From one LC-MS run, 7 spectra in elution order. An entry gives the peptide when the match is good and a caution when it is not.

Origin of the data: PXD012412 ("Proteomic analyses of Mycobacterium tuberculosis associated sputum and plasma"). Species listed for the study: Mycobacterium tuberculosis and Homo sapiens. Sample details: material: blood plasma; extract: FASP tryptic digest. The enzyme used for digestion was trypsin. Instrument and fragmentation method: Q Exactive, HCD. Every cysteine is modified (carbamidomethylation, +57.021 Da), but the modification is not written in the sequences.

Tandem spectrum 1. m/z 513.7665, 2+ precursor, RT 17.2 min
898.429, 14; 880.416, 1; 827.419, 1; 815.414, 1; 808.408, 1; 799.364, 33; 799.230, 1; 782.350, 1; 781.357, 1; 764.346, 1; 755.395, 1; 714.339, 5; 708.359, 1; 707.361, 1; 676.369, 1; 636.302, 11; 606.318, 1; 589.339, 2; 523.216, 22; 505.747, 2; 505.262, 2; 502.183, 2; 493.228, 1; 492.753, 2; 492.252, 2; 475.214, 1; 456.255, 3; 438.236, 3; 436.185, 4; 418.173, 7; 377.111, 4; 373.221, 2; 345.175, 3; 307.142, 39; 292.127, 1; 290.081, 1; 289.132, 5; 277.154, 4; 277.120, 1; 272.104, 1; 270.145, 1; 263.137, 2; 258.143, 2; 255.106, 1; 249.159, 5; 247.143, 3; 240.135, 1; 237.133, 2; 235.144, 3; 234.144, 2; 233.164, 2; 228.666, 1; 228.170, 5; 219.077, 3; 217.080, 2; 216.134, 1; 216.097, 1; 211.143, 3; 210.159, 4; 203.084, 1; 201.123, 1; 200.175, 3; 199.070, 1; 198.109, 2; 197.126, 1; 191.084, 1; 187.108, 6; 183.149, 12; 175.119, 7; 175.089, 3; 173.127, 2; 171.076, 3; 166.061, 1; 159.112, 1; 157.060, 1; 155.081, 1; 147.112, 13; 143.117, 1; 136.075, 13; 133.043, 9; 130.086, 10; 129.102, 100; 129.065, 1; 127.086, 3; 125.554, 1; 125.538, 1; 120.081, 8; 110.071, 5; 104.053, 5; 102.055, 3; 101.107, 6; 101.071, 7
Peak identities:
y1 +K 147.112
y2 +C 307.142
y3 +E 436.185
y4 +S 523.216
y5 +L 636.302
y6 +Y 799.364
y7 +V 898.429
b2 +KV 228.170
b7 880.416
y1-H2O 129.102
y1-NH3 130.086
y2-H2O 289.132
y3-H2O 418.173
y6-H2O 781.357
b2-H2O 210.159
b2-NH3 211.143
b3-H2O 373.221
a1 101.107
a2 200.175
internal LS-CO 173.127
internal SE-H2O 199.070
internal LS 201.123
internal SE 217.080
internal VY-CO 235.144
internal YL-CO 249.159
internal VY 263.137
internal YL 277.154
internal EC 290.081
internal SEC 377.111
internal YLSE 493.228
immonium E 102.055
immonium C(cam) 133.043
immonium Y 136.075
Match: KVYLSECK
How sure: firm
Modified residues: only the fixed ones; Observed mass: 1025.518 Da

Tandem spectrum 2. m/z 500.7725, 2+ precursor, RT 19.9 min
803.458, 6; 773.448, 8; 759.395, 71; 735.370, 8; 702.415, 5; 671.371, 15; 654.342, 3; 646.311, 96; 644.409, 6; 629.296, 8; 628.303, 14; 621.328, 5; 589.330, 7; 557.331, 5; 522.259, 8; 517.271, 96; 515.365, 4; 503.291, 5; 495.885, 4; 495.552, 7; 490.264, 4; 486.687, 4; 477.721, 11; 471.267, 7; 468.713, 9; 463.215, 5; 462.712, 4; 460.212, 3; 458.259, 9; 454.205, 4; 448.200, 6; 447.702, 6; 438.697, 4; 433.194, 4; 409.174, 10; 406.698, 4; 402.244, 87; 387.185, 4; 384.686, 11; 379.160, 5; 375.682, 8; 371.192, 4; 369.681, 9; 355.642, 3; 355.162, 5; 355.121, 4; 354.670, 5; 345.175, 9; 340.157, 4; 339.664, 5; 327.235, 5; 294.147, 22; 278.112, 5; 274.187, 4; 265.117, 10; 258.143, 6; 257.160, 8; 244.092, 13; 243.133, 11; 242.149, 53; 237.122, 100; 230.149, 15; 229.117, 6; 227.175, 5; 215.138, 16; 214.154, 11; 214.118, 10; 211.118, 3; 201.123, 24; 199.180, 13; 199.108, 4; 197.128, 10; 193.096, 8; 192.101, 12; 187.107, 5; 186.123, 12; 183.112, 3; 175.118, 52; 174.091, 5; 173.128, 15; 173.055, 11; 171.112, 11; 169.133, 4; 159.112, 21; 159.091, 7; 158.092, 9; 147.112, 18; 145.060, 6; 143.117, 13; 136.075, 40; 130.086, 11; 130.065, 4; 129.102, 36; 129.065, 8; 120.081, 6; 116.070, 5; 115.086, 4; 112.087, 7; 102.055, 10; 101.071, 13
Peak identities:
y1 +R 175.118
y3 +LN 402.244
y4 +D 517.271
y6 +EL 759.395
b2 +QI 242.149
b3 +E 371.192
y1-NH3 158.092
a1 101.071
a2 214.154
immonium E 102.055
immonium R-NH3 112.087
Match: QIELDLNR
How sure: tentative
Observed mass: 999.530 Da

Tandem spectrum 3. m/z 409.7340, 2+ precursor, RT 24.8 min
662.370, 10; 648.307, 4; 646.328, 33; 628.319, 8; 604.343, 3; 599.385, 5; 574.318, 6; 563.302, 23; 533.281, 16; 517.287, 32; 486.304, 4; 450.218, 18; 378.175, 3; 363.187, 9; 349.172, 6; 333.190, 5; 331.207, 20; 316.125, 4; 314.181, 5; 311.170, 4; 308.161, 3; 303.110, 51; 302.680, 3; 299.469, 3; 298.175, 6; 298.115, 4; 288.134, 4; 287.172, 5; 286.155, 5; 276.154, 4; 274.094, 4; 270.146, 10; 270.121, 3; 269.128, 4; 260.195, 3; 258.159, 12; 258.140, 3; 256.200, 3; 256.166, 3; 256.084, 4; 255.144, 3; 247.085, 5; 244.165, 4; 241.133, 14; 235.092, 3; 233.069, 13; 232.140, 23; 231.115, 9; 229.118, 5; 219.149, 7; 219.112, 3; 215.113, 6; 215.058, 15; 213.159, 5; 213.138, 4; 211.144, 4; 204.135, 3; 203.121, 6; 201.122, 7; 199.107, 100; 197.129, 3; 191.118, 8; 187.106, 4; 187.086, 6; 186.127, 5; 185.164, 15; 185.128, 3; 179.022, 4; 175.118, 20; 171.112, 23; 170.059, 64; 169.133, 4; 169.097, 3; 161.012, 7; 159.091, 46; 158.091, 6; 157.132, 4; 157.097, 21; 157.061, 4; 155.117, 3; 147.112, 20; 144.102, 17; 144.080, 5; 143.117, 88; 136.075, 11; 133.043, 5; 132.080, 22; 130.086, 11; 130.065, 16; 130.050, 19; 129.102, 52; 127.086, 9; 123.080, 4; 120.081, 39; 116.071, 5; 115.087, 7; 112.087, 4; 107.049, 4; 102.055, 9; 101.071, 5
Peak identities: -
Match: no peptide assigned
Observed mass: 817.453 Da

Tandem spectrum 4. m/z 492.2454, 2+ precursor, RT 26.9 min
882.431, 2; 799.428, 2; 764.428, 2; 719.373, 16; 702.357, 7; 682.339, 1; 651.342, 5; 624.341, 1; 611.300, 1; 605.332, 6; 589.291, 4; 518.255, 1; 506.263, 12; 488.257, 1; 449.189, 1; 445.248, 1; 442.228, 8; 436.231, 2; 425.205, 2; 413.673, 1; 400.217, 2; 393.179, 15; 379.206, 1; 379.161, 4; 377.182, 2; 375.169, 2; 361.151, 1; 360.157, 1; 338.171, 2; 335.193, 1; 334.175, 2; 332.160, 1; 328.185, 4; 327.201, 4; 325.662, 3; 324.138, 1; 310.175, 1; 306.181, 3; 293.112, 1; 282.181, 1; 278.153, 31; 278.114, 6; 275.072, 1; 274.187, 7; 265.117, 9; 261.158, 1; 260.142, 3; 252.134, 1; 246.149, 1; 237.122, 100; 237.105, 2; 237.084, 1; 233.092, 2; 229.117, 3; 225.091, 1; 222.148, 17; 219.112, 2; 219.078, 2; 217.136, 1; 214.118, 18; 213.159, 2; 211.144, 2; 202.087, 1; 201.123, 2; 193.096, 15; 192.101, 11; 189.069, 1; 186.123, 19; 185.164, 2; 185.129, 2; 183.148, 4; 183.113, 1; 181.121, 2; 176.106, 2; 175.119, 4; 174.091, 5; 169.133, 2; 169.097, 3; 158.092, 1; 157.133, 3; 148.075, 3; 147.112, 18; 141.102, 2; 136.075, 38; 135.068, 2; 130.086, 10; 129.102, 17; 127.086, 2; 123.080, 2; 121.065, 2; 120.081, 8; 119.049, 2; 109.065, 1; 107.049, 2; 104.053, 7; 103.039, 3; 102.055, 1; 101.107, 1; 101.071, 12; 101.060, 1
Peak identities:
y1 +K 147.112
y2 +M 278.153
y3 +D 393.179
y4 +L 506.263
y5 +V 605.332
y6 +N 719.373
y7 +Y 882.431
b2 +TY 265.117
b3 +N 379.161
y1-H2O 129.102
y1-NH3 130.086
y2-H2O 260.142
y3-H2O 375.169
y4-H2O 488.257
b3-H2O 361.151
a2 237.122
internal VL-CO 185.164
internal NV-CO 186.123
internal LD-CO 201.123
internal VL 213.159
internal NV 214.118
internal LD 229.117
internal YN 278.114
internal NVL 327.201
internal VLD 328.185
internal LDM 360.157
internal YNV 377.182
internal NVLD 442.228
immonium K 101.107
immonium M 104.053
immonium Y 136.075
Match: TYNVLDMK
How sure: firm
Modified residues: none; Observed mass: 982.476 Da

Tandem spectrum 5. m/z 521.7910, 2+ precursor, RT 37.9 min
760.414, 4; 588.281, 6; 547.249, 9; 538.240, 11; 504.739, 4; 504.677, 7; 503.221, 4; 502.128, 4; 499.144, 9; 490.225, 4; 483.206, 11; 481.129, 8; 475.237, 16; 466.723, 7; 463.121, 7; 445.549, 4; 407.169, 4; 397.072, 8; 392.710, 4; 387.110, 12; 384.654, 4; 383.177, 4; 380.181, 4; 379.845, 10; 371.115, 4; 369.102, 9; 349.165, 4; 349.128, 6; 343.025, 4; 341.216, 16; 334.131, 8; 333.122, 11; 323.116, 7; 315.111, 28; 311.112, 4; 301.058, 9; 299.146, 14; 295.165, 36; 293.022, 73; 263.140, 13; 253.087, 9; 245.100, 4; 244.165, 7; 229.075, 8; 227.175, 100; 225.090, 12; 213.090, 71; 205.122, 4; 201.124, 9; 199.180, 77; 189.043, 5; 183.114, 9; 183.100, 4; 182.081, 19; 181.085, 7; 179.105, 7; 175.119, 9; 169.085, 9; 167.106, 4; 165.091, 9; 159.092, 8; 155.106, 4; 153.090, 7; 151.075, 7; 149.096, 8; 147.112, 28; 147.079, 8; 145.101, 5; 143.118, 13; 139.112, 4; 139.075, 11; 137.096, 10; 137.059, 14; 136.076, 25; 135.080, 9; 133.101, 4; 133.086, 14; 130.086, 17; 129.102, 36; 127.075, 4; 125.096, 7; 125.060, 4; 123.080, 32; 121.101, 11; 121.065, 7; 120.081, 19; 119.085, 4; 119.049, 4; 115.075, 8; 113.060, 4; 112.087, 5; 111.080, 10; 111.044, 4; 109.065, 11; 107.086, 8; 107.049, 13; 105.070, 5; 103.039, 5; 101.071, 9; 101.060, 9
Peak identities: -
Match: no peptide assigned
Observed mass: 1041.567 Da

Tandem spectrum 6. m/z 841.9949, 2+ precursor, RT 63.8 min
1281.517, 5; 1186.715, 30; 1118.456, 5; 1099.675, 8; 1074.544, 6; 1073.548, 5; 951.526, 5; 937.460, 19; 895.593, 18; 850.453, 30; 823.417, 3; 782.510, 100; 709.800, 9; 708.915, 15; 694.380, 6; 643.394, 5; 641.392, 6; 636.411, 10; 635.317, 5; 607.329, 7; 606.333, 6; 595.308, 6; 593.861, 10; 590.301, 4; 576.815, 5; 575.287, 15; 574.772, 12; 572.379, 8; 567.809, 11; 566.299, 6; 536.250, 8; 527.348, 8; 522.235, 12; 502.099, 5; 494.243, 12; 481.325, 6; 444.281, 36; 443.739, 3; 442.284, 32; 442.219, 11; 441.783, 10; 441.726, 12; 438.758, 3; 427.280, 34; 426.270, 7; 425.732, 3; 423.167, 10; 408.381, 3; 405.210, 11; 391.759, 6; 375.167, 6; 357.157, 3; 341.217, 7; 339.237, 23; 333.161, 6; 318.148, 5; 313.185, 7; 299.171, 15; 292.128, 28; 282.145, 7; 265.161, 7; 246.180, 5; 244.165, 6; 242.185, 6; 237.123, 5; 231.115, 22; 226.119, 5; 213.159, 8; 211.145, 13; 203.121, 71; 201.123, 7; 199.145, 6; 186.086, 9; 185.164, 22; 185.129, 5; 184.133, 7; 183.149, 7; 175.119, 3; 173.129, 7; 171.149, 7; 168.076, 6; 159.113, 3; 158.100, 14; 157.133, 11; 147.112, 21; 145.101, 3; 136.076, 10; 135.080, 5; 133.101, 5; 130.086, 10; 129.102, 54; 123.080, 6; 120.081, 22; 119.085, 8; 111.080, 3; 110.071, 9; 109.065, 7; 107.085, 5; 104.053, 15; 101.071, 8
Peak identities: -
Match: unknown
Observed mass: 1681.975 Da

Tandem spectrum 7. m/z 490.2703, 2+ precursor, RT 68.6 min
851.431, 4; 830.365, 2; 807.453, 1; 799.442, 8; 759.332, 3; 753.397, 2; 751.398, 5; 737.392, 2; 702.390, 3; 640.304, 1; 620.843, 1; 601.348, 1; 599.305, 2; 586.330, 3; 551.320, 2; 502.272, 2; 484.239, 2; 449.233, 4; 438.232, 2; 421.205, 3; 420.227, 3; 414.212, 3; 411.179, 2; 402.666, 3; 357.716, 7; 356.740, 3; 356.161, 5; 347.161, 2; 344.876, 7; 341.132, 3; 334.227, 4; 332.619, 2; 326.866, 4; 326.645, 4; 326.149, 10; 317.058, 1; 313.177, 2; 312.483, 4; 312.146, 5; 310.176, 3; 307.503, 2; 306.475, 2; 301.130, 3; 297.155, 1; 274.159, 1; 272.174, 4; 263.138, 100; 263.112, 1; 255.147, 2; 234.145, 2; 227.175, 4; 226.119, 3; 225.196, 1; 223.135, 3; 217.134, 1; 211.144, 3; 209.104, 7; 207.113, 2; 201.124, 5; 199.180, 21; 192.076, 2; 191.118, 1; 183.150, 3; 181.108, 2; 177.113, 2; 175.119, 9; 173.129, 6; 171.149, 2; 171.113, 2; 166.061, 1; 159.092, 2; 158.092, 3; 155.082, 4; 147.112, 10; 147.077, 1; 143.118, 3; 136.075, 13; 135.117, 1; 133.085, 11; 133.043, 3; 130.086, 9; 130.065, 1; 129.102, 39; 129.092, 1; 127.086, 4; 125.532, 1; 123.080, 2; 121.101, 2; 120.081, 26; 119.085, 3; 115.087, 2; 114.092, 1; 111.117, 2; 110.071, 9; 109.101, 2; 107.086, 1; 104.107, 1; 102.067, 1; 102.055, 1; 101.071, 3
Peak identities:
y1 +K 147.112
y2 +Y 310.176
y3 +Q 438.232
y4 +I 551.320
y5 +W 737.392
y6 +N 851.431
y1-H2O 129.102
y1-NH3 130.086
y3-NH3 421.205
b2-NH3 226.119
immonium Q 101.071
immonium Y 136.075
immonium W 159.092
Match: KNWIQYK
How sure: good
Modified residues: none; Observed mass: 978.526 Da